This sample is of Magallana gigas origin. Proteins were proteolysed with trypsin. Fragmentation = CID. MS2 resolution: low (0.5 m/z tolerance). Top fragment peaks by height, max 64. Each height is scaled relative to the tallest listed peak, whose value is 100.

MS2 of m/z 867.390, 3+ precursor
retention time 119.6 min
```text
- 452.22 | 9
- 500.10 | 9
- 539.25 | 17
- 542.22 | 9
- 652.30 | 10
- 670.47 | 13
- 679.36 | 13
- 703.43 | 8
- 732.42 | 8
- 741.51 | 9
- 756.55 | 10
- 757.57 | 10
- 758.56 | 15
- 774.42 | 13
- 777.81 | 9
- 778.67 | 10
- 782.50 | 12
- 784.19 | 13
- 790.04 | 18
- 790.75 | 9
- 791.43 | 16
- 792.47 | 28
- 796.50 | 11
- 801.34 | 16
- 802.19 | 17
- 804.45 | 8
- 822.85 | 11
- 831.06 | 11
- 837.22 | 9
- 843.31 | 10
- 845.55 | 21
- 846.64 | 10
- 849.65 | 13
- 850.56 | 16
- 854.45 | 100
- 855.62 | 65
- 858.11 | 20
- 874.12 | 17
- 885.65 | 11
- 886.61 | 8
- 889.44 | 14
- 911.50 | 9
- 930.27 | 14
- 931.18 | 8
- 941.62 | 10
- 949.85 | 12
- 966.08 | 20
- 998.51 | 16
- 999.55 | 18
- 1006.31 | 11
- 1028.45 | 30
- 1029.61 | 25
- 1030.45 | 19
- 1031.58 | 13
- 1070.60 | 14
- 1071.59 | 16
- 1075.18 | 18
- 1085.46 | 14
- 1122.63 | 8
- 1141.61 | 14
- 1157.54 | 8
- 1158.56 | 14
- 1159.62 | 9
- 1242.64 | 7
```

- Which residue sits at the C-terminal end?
  It is lysine (K).

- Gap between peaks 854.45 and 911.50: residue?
  The observed gap, 57.05, agrees with the residue mass of glycine (G), 57.02.

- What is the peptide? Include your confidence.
  VDPTEQAIGC[Propionamide]SDATLC[Carbamidomethyl]SELSSSMK, probability 85%

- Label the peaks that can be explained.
  452.22 = y4, 539.25 = y5, 1028.45 = y9, 1141.61 = y10, 1242.64 = y11, 758.56 = y14²⁺, 845.55 = y15²⁺, 874.12 = y16²⁺, 542.22 = b5, 854.45 = b8, 911.50 = b9, 1085.46 = b10, 1075.18 = b20²⁺, 652.30 = y6 or b6-H2O, 966.08 = y18²⁺ or b18-H2O²⁺, 855.62 = b8 isotope

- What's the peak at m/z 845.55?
  mz=845.55; ion=y15²⁺; description=the last 15 residues (CSDATLCSELSSSMK), charge 2+

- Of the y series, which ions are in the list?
  y4, y5, y9, y10, y11, y14, y15 and y16.

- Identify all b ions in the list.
  b5, b8, b9, b10 and b20.